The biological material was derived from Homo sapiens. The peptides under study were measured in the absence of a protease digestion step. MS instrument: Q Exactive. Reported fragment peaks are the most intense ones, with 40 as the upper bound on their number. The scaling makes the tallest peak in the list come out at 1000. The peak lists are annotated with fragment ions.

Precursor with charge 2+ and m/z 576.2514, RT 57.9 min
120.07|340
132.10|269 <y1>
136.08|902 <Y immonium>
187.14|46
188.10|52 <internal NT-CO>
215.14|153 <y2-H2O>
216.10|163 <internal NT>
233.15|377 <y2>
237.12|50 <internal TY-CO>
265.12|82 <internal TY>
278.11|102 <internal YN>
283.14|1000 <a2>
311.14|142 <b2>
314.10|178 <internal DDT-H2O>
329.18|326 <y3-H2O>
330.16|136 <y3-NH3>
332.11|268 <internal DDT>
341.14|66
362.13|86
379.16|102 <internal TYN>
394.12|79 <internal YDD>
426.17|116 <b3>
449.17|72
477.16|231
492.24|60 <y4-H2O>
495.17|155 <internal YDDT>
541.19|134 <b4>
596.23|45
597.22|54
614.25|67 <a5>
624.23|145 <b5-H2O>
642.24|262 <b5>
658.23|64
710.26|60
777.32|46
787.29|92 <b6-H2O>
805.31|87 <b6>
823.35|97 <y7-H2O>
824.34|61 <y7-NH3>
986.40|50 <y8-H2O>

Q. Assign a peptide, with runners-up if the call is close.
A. FYDDTYNTL (confidence 0.99)

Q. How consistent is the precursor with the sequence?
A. m/z calculated: 576.2482. Resulting error: +5.5 ppm.